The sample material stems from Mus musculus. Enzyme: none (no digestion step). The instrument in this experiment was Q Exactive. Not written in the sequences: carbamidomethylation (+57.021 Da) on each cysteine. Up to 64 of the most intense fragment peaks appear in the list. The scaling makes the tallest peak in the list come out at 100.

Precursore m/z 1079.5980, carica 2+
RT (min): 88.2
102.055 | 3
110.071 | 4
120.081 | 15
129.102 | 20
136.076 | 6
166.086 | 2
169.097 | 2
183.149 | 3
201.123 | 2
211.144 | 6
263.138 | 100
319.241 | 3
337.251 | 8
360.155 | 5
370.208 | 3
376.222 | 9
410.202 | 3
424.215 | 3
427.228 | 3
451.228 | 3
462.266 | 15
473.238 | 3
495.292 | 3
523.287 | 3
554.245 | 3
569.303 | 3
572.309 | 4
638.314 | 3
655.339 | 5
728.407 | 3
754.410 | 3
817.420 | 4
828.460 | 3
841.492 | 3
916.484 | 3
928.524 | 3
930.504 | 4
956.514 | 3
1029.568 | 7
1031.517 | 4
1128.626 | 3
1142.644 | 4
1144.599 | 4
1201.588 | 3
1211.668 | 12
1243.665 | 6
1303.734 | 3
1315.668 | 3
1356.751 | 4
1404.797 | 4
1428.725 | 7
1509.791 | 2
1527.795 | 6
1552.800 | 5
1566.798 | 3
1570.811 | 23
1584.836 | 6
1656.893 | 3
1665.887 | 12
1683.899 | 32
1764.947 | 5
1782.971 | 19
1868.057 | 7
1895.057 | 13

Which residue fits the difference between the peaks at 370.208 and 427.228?
Subtraction gives 57.020, which matches the residue mass of glycine (G) (57.021).

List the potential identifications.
{"VGVNGLDVTSLRPFDLVIPF": "99%"}

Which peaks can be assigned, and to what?
120.081 → immonium F
129.102 → a2
166.086 → y1
183.149 → IP-CO internal
201.123 → VT internal
211.144 → IP internal
263.138 → y2
360.155 → PFD internal
370.208 → b4
376.222 → y3
410.202 → b5-NH3
427.228 → b5
473.238 → PFDL internal
523.287 → b6-NH3
572.309 → PFDLV internal
638.314 → b7-NH3
655.339 → b7
754.410 → b8
1211.668 → b12
1303.734 → y11
1404.797 → y12
1552.800 → b15-H2O
1570.811 → b15
1665.887 → b16-H2O
1683.899 → b16
1764.947 → b17-H2O
1782.971 → b17

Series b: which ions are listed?
b4, b5, b7, b8, b12, b15, b16 and b17.

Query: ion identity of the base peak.
The ion observed at m/z 263.138 is y2. It represents the last 2 residues (PF), charge 1+.